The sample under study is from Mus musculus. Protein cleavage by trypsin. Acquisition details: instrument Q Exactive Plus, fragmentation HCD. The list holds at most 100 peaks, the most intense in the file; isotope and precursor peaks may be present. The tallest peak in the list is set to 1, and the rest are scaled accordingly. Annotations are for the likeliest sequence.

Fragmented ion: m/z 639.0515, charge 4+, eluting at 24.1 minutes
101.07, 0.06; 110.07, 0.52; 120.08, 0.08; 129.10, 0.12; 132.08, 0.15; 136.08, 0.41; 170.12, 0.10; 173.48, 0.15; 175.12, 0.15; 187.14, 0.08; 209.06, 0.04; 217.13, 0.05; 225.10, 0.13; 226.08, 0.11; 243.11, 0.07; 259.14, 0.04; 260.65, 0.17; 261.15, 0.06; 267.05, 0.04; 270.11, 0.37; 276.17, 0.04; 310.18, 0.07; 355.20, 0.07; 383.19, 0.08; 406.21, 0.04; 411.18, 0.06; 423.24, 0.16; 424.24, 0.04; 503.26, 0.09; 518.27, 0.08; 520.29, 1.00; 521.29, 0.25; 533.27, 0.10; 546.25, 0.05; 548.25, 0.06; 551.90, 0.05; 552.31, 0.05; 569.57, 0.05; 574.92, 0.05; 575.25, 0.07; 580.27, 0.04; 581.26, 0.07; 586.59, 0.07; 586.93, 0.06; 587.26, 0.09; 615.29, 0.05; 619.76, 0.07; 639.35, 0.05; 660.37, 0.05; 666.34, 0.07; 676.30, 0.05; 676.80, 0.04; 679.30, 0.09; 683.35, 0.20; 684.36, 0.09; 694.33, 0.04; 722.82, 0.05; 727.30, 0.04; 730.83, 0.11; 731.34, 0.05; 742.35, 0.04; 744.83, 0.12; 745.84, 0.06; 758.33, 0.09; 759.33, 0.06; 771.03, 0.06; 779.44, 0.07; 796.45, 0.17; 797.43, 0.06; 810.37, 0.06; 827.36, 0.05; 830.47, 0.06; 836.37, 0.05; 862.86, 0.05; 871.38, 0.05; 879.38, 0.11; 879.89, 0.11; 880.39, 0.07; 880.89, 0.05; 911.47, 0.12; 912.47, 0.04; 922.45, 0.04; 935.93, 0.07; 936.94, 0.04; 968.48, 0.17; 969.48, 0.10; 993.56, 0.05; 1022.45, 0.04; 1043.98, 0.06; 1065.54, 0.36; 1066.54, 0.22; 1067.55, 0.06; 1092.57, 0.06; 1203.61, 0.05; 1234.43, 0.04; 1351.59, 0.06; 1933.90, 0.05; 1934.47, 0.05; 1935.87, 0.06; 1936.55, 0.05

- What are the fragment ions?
  175.12 (y1+ +R), 276.17 (y2+ +T), 423.24 (y3+ +F), 520.29 (y4+ +P), 260.65 (y4++), 683.35 (y5+ +Y), 796.45 (y6+ +L), 911.47 (y7+ +D), 968.48 (y8+ +G), 1065.54 (y9+ +P), 533.27 (y9++), 1043.98 (y16++), 771.03 (y18+++ +SH), 243.11 (b2+ +NQ), 810.37 (b6+), 619.76 (b9++ +MHC[+57.0215]), 1351.59 (b10+ +L), 676.30 (b10++), 744.83 (b11++ +H), 548.25 (b13+++ +PG), 879.38 (b14++ +D), 586.59 (b14+++), 935.93 (b15++ +L), 259.14 (y2-NH3+), 406.21 (y3-NH3+), 503.26 (y4-NH3+), 225.10 (b2-H2O+), 226.08 (b2-NH3+), 270.11 (PGD internal), 383.19 (PGDL internal), 411.18 (HC[+57.0215]L internal), 101.07 (imm Q), 110.07 (imm H), 120.08 (imm F), 136.08 (imm Y), 261.15 (y4++ isotope), 424.24 (y3+ isotope), 521.29 (y4+ isotope), 586.93 (b14+++ isotope), 587.26 (b14+++ 2nd isotope), 684.36 (y5+ isotope), 879.89 (b14++ isotope), 880.39 (b14++ 2nd isotope), 912.47 (y7+ isotope), 969.48 (y8+ isotope), 1066.54 (y9+ isotope), 1067.55 (y9+ 2nd isotope)

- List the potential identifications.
  1) NQSHK[+86.0368]EMHC[+57.0215]LHPGDLYPFTR [fairly confident]

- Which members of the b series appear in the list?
  b2, b6, b9, b10, b11, b13, b14 and b15.